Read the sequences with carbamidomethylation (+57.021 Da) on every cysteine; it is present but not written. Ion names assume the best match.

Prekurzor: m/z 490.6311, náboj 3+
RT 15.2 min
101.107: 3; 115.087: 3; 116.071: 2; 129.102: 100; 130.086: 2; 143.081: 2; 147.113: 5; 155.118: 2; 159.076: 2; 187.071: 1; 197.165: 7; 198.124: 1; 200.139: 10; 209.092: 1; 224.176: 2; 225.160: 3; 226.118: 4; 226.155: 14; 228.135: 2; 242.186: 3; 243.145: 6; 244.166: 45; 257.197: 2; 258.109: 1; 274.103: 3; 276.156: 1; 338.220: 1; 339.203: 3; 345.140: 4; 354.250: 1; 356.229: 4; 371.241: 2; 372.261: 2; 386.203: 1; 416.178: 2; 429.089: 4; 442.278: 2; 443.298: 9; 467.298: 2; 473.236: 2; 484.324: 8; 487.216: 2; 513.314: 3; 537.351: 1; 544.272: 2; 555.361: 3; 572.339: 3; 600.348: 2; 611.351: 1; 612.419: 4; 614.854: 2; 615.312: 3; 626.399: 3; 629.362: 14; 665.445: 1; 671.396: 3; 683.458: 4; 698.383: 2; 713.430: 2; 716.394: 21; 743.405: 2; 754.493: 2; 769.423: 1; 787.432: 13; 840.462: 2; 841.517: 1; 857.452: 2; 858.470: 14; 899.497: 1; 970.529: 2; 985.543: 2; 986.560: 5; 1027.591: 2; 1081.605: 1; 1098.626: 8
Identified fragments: 147.11 y1 | 244.17 y2 | 372.26 y3 | 443.30 y4 | 572.34 y5 | 629.36 y6 | 716.39 y7 | 787.43 y8 | 858.47 y9 | 986.56 y10 | 614.85 y12^2 | 671.40 y13^2 | 242.19 b2 | 356.23 b3 | 484.32 b4 | 612.42 b5 | 683.46 b6 | 754.49 b7 | 1027.59 b10 | 1098.63 b11 | 129.10 y1-18 | 130.09 y1-17 | 226.16 y2-18 | 354.25 y3-18 | 611.35 y6-18 | 698.38 y7-18 | 769.42 y8-18 | 840.46 y9-18 | 224.18 b2-18 | 225.16 b2-17 | 338.22 b3-18 | 339.20 b3-17 | 467.30 b4-17 | 665.45 b6-18 | 1081.61 b11-17 | 101.11 a1 | 115.09 int(AA-28) | 143.08 int(AA) | 159.08 int(AS) | 187.07 int(GE) | 200.14 int(KA) | 228.14 int(LN) | 243.15 int(NK) | 257.20 int(KK) | 258.11 int(GEA) | 274.10 int(SGE) | 345.14 int(ASGE) | 371.24 int(NKK) | 386.20 int(GEAK) | 442.28 int(NKKA)
Best match: KLNKKAASGEAKPK
How sure: confident
Mods: none
Molecular formula: C64H116N20O19
Precursor error: -0.7 ppm
Intensity explained: 85%
Bonds covered: 13 of 13
Order taken from the database: none

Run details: Biological source: Homo sapiens. Conditions of this sample: clinical group: histologically normal; time: adult; material: platelets; extract: basic reversed-phase peptide fractionation; method: basic reversed-phase fractionation, LTQ Orbitrap Velos; fraction: 24. How were the ions fragmented? By HCD.